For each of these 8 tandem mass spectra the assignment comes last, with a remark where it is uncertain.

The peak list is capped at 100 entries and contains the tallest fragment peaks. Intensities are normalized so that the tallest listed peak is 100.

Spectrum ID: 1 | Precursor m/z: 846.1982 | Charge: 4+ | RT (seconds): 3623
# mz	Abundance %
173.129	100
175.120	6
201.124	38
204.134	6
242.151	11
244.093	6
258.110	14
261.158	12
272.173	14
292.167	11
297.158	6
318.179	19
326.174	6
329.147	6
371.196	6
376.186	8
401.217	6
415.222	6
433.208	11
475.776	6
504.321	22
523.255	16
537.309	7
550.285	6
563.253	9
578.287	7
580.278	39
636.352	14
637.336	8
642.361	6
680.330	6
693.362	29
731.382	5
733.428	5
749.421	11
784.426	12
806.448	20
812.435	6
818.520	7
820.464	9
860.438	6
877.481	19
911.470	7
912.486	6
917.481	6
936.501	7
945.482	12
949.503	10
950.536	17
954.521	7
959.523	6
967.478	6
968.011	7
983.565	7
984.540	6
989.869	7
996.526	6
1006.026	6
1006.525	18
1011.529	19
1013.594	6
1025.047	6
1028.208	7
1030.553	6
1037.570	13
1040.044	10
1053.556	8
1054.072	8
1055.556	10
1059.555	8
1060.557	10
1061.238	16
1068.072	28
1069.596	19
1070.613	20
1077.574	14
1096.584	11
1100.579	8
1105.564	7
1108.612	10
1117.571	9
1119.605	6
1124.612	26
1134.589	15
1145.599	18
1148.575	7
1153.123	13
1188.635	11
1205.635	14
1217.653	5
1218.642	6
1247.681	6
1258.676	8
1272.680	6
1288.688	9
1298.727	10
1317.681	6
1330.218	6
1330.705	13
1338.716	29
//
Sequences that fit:
1. SIVDYKPNLDLLEQQHQLIQEALIFD(cam)NK, 55%
2. SIVDYKPNLDLLEQQHQLIQEALIFDNK(cam), 15%
The peaks do not settle the modification site.
Matched peaks (best match): a2 (173.129) | y4 (580.278) | b2 (201.124) | y5 (693.362) | y22 2+ (1338.716) | b18 2+ (1068.072) | b19 2+ (1124.612) | y6 (806.448) | y7 (877.481) | b17 2+ (1011.529) | b10 (1145.599) | y8 (1006.525) | y26 3+ (1061.238) | y9 (1134.589) | internal EQ (258.110) | y2 (261.158) | b20 2+ (1188.635) | internal YK (292.167) | y3 (433.208) | internal QL (242.151) | b22 2+ (1288.688) | y9-NH3 (1117.571) | y4-NH3 (563.253) | b18-NH3 2+ (1059.555) | y17-H2O 2+ (1053.556) | b11 (1258.676) | y24 3+ (989.869) | b5 (578.287) | y25 3+ (1028.208) | internal QEA (329.147) | y16 2+ (1006.026) | internal LEQ (371.196) | b9 (1030.553) | b8 (917.481) | y10 (1247.681) | b4 (415.222)

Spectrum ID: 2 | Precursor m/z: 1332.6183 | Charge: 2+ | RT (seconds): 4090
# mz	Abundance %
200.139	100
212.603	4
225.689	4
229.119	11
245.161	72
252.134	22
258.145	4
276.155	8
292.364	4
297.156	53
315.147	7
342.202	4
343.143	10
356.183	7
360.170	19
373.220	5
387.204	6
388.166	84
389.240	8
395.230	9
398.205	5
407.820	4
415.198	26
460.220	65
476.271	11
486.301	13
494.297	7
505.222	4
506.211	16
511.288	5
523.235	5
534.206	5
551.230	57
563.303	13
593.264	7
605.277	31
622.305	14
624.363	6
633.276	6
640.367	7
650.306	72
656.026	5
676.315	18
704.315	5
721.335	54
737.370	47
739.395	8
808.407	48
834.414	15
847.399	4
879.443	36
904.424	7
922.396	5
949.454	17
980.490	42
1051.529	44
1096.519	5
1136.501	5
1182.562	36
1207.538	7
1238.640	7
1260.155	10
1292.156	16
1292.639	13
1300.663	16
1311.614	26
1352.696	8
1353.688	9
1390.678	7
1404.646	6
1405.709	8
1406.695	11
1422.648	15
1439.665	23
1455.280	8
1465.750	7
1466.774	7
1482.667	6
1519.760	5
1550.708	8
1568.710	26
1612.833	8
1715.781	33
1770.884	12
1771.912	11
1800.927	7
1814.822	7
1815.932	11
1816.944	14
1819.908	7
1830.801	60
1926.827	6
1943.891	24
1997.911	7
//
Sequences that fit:
1. KLC(cam)YVALDFENEMATAASSSSLEK, 90%
PTMs: carbamidomethylation on C3
Elemental formula: C114H182N28O41S2
Calculated mass: 2663.2459 Da
Order not shown by the fragments: K1-N11, E23-K24
Matched peaks: y8 (808.407) | y7 (737.370) | y11 (1051.529) | y10 (980.490) | y9 (879.443) | y12 (1182.562) | y13 (1311.614) | y5 (563.303) | y4 (476.271) | y3 (389.240) | y2 (276.155) | b18-NH3 (1997.911) | y2-H2O (258.145)

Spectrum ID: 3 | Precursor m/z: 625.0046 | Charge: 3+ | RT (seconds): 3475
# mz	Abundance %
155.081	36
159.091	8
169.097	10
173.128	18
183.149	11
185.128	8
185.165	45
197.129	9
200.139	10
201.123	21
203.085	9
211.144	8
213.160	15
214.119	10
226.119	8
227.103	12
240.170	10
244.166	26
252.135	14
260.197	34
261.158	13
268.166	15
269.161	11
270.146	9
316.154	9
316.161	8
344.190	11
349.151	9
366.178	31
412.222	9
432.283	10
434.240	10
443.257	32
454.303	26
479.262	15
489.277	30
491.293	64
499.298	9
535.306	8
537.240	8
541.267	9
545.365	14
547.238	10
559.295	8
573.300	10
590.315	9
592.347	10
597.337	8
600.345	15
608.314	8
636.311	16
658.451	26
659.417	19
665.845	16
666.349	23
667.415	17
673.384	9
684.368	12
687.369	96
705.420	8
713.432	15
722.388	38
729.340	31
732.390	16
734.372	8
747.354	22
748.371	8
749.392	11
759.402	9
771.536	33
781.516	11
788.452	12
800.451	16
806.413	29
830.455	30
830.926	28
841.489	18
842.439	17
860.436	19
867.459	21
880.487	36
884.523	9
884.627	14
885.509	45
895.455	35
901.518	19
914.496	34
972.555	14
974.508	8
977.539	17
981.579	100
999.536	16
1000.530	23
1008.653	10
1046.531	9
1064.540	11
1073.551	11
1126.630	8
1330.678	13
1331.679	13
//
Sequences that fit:
1. C(pam)PFGALSIVNLPSNLEK, 35%
Matched peaks: y6 (687.369) | y8 (914.496) | b7-H2O (729.340) | b7 (747.354) | b8 (860.436) | b8-H2O (842.439) | y7 (800.451) | b10 (1073.551) | y6 2+ (344.190) | b5 (547.238) | y5 (590.315) | y10 (1126.630)

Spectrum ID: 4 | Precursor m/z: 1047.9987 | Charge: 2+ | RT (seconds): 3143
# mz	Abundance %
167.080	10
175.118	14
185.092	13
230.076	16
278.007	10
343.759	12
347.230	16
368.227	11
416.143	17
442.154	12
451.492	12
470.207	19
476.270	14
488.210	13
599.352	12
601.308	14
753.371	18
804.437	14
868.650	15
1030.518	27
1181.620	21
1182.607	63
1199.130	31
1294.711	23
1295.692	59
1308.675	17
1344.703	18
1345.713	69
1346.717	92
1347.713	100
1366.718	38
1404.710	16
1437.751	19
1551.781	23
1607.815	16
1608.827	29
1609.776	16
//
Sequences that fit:
1. ADNDAGNAAIDSLLN(deam)YETVK, 30%
Matched peaks: y10 (1182.607) | y11 (1295.692) | y12 (1366.718) | y15 (1608.827) | y14 (1551.781) | y13 (1437.751) | b4 (416.143) | y3 (347.230) | y4 (476.270)

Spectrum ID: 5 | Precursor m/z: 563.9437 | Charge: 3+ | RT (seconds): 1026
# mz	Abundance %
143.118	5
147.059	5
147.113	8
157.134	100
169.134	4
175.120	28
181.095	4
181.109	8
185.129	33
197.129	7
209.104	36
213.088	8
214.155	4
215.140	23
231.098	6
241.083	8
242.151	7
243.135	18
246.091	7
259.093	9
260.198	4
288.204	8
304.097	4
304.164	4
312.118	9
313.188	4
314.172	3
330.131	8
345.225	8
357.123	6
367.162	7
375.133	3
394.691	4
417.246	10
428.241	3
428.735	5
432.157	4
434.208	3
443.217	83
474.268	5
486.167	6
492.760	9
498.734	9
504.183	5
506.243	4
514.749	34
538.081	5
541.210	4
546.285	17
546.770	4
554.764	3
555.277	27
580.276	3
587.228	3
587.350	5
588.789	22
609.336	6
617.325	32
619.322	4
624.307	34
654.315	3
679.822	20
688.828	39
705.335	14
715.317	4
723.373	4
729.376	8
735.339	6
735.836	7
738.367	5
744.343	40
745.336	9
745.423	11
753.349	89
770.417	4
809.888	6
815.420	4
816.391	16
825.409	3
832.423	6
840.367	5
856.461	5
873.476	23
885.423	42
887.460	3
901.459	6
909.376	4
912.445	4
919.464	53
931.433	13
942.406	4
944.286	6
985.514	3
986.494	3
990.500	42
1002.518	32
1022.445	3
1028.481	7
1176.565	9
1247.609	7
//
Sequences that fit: unidentified

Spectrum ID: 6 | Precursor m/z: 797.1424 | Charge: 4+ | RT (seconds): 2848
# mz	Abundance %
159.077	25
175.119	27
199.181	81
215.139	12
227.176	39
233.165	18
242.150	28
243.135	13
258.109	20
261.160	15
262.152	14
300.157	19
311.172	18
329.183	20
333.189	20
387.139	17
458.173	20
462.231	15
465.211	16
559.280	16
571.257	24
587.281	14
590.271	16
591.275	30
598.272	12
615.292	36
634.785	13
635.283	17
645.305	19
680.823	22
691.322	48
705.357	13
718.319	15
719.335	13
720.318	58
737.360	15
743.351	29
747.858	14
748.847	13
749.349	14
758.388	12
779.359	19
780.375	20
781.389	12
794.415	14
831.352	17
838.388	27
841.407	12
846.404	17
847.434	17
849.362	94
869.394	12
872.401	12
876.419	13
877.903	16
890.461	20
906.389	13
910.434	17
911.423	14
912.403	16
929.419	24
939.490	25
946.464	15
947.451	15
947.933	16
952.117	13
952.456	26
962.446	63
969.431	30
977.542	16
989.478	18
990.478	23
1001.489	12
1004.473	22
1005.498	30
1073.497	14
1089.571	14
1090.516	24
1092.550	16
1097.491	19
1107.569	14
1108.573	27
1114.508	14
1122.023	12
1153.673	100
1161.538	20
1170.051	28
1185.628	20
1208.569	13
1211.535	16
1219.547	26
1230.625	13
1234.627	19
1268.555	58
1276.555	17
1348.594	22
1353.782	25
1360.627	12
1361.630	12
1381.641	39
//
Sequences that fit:
1. LLEMNLMH(cam)APQVADAILGNQMFTHYDR, 15%
2. LLEM(cam)NLMHAPQVADAILGNQMFTHYDR, 5%
3. LLE(cam)MNLMHAPQVADAILGNQMFTHYDR, 5%
4. LLEMNLM(cam)HAPQVADAILGNQMFTHYDR, 5%
The peaks do not settle the modification site.
Matched peaks (best match): a2 (199.181) | y10 (1268.555) | y5 (691.322) | y11 (1381.641) | b2 (227.176) | y7 (969.431) | y6 (838.388) | y1 (175.119) | b26 3+ (1004.473) | internal ADA (258.109) | y8 (1097.491) | internal DAI (300.157) | y10 2+ isotope (635.283) | y9 (1211.535) | b9-H2O (1092.550) | y4 (590.271) | y12 2+ (747.858) | y10 2+ (634.785) | y15 2+ (876.419)

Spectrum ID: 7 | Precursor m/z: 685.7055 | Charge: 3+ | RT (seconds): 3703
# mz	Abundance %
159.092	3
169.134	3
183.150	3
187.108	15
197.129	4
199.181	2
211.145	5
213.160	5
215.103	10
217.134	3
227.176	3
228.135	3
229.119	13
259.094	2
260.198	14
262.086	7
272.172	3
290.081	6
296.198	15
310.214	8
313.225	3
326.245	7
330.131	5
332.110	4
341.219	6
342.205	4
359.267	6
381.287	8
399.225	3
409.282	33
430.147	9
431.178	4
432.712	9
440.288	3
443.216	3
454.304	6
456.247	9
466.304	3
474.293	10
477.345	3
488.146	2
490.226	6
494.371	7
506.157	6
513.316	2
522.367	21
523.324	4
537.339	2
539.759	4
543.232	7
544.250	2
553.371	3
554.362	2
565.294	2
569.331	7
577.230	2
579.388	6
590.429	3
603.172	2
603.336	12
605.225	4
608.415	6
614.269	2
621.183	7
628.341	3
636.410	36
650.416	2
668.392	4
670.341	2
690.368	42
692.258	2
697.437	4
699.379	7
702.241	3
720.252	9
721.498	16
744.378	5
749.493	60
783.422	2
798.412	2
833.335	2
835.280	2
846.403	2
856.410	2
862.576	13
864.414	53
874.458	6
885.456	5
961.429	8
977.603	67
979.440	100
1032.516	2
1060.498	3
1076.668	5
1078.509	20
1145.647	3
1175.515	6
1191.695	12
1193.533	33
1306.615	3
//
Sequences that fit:
1. LPVVIGGLLDVDC(pam)SEDVIK, 90%
PTMs: propionamide on C13
Elemental formula: C91H155N21O30S
Calculated mass: 2054.0969 Da
Species: Homo sapiens
Order not shown by the fragments: L1-P2, I18-K19
Matched peaks: y8 (979.440) | b10 (977.603) | b8 (749.493) | y7 (864.414) | y6 (690.368) | b7 (636.410) | y10 (1193.533) | b4 (409.282) | b5 (522.367) | y9 (1078.509) | a8 (721.498) | internal DV-CO (187.108) | internal PVV (296.198) | y2 (260.198) | internal LD (229.119) | b9 (862.576) | b12 (1191.695) | y5 (603.336) | y4 (474.293) | internal DV (215.103) | y7 2+ (432.712) | b3 (310.214) | y8-H2O (961.429) | a4 (381.287) | a5 (494.371) | internal C(pam)S (262.086) | internal DC(pam)SE (506.157) | a7 (608.415) | b6 (579.388) | y3 (359.267) | y8 2+ (490.226) | internal IGGL (341.219) | internal DC(pam) (290.081) | internal DVD (330.131) | internal VI (213.160) | b11 (1076.668) | b2 (211.145) | internal SED (332.110) | internal PV (197.129) | internal SEDV (431.178) | internal PVVIGG (523.324) | internal LLD (342.205) | y9 2+ (539.759) | internal IGG (228.135) | y11 (1306.615) | internal PVVIG (466.304) | internal LDVD (443.216) | a2 (183.150) | y9-H2O (1060.498) | internal GLLD (399.225) | internal LL (227.176) | internal PV-CO (169.134) | internal LL-CO (199.181) | y7-H2O (846.403)

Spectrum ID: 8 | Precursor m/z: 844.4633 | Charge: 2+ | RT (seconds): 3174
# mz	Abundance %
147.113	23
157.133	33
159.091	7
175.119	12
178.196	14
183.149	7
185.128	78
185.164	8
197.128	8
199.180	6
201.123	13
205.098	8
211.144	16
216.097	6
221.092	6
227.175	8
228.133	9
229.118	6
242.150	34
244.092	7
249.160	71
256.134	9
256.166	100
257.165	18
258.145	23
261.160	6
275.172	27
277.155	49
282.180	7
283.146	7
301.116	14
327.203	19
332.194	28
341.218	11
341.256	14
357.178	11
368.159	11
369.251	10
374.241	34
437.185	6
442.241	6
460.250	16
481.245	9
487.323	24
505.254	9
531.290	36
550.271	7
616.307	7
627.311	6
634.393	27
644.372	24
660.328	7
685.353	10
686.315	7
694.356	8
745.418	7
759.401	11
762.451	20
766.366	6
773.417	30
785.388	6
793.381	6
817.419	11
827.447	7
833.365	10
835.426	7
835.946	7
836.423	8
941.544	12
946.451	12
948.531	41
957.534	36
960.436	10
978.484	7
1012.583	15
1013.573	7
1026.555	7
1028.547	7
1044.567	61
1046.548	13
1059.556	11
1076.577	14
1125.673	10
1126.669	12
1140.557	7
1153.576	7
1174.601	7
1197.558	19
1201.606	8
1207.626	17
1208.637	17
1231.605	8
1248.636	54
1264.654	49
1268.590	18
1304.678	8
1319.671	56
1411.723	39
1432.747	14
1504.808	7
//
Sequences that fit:
1. LAALAD(cam)QWQFLVQK, 90%
PTMs: carbamidomethylation on D6
Elemental formula: C79H122N20O21
Calculated mass: 1686.9093 Da
Species: Homo sapiens
Order not shown by the fragments: L1-A2
Matched peaks: b3 (256.166) | b2 (185.128) | y10 (1319.671) | y9 (1248.636) | y7 (948.531) | y3 (374.241) | a2 (157.133) | y5 (634.393) | y2 (275.172) | y4 (487.323) | y2-NH3 (258.145) | y1 (147.113) | y6 (762.451) | internal AALA (327.203) | y8 (1076.577) | y11 (1432.747) | a4 (341.256) | internal LVQ (341.218) | y8-NH3 (1059.556) | internal LAD(cam) (357.178) | b4 (369.251) | y9-NH3 (1231.605) | b10 (1201.606) | imm W (159.091) | y6-NH3 (745.418) | y9-NH3 2+ (616.307) | prec-NH3 2+ (835.946)

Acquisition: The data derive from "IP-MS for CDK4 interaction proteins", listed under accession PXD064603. The sample was sourced from Homo sapiens. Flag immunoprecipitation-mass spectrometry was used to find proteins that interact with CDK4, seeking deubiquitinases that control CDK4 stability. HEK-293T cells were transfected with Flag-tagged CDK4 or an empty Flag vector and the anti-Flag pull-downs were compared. Sample details: strain: HEK-293T; material: cells; genotype: Flag empty vector; treatment: anti-Flag immunoprecipitation; time: 48 h after transfection; extract: Flag M2-agarose pull-down, SDS-PAGE. Proteolysis was carried out with trypsin. Spectra from Orbitrap Fusion Lumos, fragmentation method HCD.